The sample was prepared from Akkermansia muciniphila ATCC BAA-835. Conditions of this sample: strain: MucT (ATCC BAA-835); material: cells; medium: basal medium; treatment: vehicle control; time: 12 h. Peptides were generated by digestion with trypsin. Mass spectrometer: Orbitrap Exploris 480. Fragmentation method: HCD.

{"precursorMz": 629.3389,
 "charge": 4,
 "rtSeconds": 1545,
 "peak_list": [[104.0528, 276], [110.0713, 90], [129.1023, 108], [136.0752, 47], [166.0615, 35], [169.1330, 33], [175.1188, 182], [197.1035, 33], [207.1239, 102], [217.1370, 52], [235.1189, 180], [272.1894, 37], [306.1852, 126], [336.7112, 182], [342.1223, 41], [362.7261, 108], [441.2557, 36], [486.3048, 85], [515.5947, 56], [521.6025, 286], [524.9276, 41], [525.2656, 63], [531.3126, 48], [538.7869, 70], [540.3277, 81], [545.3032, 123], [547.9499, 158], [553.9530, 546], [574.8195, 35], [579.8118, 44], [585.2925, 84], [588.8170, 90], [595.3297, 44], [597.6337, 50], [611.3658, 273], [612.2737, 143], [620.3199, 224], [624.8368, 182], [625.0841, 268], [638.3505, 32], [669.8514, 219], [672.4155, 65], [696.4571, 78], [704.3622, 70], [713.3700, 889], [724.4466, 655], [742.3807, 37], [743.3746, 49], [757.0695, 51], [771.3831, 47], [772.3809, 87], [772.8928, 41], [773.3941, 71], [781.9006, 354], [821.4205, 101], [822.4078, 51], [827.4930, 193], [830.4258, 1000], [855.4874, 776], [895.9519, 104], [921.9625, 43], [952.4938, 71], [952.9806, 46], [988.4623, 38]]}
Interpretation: GRVQVALMPHSVYTTSDEVLRR
Confidence: 99%
Calculated monoisotopic mass: 2513.3173 Da; Matched intensity: 85%; Protein: Amidohydrolase (Amuc_1688, B2UM62); Observed mass: 2513.326 Da
Fragment assignments: y14 2+ 830.4258, y12 2+ 713.3700, b8 855.4874, b7 724.4466, y14 3+ 553.9530, y13 2+ 781.9006, y13 3+ 521.6025, immonium M 104.0528, b6 611.3658, parent-NH3 4+ 625.0841, y10 2+ 620.3199, y11 2+ 669.8514, a8 827.4930, parent-H2O 4+ 624.8368, y5 2+ 336.7112, y1 175.1188, internal PH 235.1189, b6 2+ 306.1852, b10 2+ 545.3032, b7 2+ 362.7261, y15 2+ 895.9519, internal PH-CO 207.1239, y14-H2O 2+ 821.4205, b11 2+ 588.8170, immonium H 110.0713, b5 540.3277, y16 2+ 952.4938, y13-NH3 2+ 773.3941, y12-H2O 2+ 704.3622, y9 2+ 538.7869, y5 672.4155, y15 3+ 597.6337, immonium Y 136.0752, b11-H2O 2+ 579.8118, b17 2+ 921.9625, y13-H2O 2+ 772.8928, y4 2+ 272.1894, b4 441.2557, b2-NH3 197.1035, b12 2+ 638.3505